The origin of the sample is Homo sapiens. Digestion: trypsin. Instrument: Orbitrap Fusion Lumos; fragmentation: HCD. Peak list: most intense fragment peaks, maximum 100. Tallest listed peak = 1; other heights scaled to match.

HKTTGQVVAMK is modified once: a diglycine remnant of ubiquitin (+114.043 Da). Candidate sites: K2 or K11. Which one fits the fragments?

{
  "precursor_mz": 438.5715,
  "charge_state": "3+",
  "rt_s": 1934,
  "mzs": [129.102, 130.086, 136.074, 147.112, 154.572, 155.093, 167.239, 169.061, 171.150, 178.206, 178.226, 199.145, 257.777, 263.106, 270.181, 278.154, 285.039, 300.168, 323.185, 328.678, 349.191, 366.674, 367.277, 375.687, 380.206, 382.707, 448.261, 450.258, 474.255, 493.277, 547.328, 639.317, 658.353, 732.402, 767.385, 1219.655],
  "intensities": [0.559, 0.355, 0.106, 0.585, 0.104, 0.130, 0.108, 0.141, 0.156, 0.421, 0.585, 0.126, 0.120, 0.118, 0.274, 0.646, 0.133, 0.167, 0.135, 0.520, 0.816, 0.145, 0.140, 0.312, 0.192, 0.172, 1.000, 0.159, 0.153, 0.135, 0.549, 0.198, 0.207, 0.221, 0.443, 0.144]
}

The peptide is HK[GG]TTGQVVAMK; the site is K2. y1 at 147.112, y2 at 278.154 and y4 at 448.261 can be matched with the modification on K2, but not with it on K11.

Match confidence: 0.99
Peak assignments:
129.102	y1-H2O
130.086	y1-NH3
147.112	y1
171.150	int VV-CO
199.145	int VV
270.181	int VVA
278.154	y2
349.191	y3
375.687	b6-NH3^2
380.206	b2
448.261	y4
474.255	b8-H2O^2
547.328	y5
639.317	b5
658.353	y6-NH3
732.402	y7
767.385	b6